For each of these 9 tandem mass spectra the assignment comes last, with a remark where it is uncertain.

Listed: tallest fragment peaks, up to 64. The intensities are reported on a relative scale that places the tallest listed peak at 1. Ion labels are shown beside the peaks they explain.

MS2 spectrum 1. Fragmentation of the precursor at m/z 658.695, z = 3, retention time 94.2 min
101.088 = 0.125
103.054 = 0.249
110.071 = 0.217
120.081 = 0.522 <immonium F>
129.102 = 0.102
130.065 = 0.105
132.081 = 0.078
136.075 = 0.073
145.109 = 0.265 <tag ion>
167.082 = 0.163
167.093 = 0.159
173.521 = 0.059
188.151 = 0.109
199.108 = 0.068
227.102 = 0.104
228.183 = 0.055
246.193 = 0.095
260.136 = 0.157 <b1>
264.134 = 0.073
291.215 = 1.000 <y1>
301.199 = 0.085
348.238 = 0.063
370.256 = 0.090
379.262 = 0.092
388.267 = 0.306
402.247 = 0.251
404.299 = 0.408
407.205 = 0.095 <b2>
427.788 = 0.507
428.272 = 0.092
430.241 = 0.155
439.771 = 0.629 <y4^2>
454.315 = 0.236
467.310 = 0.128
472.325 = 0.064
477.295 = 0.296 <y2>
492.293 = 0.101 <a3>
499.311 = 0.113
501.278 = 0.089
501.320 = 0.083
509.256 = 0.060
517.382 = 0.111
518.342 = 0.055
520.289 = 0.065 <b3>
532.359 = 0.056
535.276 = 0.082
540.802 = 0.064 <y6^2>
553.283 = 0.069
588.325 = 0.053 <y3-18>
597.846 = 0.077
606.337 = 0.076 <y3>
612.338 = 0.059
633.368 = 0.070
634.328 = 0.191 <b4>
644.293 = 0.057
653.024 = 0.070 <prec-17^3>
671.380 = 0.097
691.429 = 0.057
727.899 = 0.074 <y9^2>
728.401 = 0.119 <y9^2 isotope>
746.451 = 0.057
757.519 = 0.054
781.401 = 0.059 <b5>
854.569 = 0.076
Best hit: [iTRAQ4plex]-DFINFISDK[iTRAQ4plex]EWK[iTRAQ4plex]
P(correct): 99%
Also possible: none close

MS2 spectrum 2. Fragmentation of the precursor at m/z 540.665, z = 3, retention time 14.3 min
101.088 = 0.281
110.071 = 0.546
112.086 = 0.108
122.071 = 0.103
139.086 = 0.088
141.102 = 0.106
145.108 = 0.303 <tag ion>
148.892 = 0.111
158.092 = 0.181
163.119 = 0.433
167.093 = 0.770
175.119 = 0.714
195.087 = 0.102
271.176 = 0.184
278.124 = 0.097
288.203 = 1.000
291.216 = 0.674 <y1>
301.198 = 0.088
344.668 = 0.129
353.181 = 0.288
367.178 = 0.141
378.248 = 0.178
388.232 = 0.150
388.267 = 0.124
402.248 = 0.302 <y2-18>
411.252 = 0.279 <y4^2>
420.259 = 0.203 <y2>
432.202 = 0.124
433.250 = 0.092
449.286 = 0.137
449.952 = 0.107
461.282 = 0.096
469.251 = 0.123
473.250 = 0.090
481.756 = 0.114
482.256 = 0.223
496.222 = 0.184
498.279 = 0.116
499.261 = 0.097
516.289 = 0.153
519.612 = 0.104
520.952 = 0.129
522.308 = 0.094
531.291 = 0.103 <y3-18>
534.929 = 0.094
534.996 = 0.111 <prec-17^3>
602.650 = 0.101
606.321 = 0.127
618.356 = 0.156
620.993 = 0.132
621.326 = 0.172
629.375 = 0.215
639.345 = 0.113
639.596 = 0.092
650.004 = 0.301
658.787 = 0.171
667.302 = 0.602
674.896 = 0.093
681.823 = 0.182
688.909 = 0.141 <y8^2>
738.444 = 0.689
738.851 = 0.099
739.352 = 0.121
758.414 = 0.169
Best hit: [iTRAQ4plex]-VK[iTRAQ4plex]GPEK[iTRAQ4plex]EEK[iTRAQ4plex]
P(correct): 90%
Also possible: none close

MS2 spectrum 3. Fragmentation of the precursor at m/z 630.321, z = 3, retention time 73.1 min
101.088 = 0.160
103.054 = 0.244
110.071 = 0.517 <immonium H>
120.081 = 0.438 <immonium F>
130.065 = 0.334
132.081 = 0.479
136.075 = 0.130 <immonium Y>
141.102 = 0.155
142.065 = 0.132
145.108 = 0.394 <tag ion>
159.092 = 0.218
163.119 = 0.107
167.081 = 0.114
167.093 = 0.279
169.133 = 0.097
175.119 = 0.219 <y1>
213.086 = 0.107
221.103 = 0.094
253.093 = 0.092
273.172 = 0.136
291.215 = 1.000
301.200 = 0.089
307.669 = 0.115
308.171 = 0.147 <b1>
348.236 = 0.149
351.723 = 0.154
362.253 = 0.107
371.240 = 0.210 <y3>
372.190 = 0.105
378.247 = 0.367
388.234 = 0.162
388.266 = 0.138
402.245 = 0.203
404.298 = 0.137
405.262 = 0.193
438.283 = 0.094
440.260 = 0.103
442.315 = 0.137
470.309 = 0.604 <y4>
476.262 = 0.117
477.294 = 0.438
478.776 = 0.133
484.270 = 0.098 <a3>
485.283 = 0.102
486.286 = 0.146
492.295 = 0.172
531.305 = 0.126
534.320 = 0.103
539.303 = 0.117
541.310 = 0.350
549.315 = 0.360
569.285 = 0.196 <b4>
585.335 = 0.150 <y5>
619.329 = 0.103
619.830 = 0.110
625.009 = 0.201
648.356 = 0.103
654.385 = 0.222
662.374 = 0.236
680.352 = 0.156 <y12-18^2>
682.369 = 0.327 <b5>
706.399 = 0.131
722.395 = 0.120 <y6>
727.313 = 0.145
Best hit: [iTRAQ4plex]-YGFGLMQPEHDVPVR
P(correct): 99%
Also possible: none close

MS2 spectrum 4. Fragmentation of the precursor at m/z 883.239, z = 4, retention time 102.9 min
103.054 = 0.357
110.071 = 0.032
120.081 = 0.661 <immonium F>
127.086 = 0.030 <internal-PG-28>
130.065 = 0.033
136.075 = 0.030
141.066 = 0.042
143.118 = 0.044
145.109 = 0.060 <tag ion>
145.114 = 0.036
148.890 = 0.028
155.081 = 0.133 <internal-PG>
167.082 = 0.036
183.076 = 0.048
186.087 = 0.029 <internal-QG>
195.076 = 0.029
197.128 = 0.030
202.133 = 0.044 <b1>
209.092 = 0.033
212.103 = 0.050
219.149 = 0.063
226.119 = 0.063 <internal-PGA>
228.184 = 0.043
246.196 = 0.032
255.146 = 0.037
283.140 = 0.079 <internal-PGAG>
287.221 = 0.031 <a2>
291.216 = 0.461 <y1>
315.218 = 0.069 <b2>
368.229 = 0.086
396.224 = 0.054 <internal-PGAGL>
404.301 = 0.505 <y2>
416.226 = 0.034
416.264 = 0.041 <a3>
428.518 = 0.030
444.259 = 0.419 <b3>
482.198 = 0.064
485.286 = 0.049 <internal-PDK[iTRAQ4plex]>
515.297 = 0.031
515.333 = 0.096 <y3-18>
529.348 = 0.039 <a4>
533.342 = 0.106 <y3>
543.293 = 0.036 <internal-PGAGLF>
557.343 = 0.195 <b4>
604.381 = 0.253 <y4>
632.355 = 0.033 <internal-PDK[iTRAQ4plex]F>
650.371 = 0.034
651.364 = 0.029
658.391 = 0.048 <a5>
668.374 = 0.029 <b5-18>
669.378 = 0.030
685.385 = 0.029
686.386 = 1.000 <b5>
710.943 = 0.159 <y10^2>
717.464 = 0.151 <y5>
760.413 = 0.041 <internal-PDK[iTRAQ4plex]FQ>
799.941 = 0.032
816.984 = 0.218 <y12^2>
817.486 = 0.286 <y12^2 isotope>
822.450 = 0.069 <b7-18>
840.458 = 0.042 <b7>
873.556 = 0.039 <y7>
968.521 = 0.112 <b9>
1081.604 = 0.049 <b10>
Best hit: [iTRAQ4plex]-GLELEPGAGLFVAQAGGADPDK[iTRAQ4plex]FQGVIAELK[iTRAQ4plex]
P(correct): 99%
Also possible: none close

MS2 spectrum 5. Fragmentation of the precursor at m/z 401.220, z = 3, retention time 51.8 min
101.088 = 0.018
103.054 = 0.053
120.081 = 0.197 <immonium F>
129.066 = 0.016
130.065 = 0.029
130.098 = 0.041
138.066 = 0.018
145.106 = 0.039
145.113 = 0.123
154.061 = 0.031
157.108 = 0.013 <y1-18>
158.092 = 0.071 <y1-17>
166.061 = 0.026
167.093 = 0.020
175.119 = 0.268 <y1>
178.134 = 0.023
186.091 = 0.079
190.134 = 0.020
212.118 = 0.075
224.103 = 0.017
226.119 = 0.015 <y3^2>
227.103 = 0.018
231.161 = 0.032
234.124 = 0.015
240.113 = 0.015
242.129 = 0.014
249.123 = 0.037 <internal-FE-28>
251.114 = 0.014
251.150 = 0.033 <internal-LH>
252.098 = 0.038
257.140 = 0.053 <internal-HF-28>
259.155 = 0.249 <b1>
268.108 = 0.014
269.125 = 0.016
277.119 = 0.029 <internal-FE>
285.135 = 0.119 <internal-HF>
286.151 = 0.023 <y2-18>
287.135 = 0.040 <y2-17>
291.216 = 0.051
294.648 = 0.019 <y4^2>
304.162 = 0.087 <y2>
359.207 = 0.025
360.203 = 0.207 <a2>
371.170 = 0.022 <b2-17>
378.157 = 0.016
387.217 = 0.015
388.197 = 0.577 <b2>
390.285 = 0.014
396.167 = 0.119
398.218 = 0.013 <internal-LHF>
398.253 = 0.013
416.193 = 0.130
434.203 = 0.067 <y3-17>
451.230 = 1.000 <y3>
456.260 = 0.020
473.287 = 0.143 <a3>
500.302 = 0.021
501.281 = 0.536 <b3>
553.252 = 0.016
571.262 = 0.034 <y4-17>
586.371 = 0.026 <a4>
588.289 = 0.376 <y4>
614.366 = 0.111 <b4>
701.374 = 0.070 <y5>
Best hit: [iTRAQ4plex]-NELLHFER
P(correct): 99%
Also possible: none close

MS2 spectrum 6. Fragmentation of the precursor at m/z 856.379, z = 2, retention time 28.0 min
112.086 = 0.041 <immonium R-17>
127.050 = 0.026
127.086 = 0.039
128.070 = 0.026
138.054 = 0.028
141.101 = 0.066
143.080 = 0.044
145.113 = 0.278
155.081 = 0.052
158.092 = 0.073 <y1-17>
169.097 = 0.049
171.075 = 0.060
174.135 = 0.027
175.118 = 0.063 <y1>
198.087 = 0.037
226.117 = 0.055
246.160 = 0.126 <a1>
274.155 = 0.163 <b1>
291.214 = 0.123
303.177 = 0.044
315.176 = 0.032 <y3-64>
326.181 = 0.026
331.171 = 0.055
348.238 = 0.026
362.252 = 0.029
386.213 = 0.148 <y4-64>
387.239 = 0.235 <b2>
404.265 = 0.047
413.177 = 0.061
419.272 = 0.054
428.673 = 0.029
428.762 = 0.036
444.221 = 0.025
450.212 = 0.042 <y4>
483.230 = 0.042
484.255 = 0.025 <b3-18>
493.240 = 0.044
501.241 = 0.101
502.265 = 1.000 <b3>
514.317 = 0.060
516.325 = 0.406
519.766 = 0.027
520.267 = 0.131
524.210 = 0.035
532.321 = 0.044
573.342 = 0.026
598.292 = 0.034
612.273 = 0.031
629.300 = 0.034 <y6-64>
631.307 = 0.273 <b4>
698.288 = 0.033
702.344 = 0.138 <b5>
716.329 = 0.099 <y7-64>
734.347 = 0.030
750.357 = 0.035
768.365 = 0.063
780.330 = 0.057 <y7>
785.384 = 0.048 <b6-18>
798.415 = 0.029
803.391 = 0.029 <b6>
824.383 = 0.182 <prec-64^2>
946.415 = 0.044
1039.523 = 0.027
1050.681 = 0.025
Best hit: [iTRAQ4plex]-ELDEATESNEAM[Oxidation]GR
P(correct): 99%
Also possible: none close

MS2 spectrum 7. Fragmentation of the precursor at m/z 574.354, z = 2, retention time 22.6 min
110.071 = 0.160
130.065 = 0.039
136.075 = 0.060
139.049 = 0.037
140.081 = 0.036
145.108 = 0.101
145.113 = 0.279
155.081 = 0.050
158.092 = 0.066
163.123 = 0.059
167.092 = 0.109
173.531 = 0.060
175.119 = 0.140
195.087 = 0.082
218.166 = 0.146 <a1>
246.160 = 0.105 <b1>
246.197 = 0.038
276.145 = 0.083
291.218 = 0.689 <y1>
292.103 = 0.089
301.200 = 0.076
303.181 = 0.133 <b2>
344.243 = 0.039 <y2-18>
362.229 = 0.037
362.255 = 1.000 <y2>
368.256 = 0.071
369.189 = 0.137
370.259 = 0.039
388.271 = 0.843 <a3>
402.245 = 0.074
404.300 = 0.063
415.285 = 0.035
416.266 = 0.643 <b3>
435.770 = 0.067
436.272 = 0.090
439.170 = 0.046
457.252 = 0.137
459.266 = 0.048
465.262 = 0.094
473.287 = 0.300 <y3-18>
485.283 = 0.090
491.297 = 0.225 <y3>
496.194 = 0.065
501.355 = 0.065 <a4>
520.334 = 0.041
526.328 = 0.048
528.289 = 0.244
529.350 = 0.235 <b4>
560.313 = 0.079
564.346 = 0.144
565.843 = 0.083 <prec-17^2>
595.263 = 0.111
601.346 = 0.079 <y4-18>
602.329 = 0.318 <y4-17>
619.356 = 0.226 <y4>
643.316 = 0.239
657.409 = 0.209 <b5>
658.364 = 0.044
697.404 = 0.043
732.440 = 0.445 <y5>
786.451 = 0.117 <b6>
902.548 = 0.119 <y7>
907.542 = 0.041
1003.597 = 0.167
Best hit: [iTRAQ4plex]-TGILQEAK[iTRAQ4plex]
P(correct): 99%
Also possible: none close

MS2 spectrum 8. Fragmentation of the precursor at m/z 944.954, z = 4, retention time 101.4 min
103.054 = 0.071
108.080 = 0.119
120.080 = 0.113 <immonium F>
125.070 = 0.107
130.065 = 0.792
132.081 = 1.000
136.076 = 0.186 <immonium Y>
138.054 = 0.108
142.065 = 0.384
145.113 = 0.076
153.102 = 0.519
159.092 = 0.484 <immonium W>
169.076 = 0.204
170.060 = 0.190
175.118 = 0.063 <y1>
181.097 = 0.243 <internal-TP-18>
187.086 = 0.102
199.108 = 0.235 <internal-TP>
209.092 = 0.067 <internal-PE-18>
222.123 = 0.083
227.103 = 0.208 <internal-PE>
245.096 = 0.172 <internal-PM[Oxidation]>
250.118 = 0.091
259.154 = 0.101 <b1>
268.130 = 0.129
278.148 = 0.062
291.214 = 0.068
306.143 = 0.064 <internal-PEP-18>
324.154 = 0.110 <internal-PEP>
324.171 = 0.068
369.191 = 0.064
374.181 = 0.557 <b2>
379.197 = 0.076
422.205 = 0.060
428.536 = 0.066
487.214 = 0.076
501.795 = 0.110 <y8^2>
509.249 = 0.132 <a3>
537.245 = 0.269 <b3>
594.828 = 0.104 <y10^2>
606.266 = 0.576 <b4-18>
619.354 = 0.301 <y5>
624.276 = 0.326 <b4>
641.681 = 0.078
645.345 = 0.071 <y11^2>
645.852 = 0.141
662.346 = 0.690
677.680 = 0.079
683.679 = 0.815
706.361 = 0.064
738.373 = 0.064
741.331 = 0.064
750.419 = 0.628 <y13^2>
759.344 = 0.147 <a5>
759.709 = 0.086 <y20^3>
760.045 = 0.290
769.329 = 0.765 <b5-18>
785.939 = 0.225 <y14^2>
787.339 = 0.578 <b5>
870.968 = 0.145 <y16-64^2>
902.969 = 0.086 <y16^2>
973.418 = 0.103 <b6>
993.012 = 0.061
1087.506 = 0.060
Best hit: [iTRAQ4plex]-NDYSYWLSTPEPM[Oxidation]PMSM[Oxidation]APITGENIRPFISR
P(correct): 45%
Also possible: [iTRAQ4plex]-NDYSYWLSTPEPMPM[Oxidation]SM[Oxidation]APITGENIRPFISR (45%); [iTRAQ4plex]-NDYSYWLSTPEPM[Oxidation]PM[Oxidation]SMAPITGENIRPFISR (10%)

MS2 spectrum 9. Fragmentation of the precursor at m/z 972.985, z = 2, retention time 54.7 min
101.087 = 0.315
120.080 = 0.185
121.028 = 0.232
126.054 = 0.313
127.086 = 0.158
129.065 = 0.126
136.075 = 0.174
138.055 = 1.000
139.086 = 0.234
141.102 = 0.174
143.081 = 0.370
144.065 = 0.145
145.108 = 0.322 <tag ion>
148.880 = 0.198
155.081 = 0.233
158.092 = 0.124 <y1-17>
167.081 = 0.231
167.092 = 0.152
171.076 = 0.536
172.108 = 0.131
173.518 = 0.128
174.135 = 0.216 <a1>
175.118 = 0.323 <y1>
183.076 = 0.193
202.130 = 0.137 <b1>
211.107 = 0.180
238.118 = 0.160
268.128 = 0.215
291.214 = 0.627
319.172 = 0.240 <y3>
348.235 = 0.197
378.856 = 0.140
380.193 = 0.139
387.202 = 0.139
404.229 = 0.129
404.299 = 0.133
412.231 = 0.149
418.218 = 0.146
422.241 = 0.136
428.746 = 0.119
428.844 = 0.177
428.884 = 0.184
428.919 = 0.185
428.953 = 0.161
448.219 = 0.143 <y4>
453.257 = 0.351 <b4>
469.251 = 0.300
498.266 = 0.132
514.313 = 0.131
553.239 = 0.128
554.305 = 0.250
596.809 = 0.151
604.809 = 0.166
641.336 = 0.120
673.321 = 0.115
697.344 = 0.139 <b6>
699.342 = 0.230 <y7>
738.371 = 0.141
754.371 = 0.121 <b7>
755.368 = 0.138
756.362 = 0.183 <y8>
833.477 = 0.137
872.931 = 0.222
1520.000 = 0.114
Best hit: [iTRAQ4plex]-GPPGPM[Oxidation]GPPGLAGPPGESGR
P(correct): 85%
Also possible: none close

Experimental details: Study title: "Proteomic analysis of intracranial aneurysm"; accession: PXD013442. The biological material was derived from Homo sapiens. The study examines the proteomic basis of intracranial aneurysm formation, rupture and subsequent cerebral vasospasm. Pooled brain vessel tissue and serum from three patient subgroups with intracranial aneurysm and a control group without cerebrovascular disorder were compared by iTRAQ labelling, with each run holding all four groups. Cleavage enzyme: trypsin. Spectra were recorded on LTQ Orbitrap using HCD fragmentation.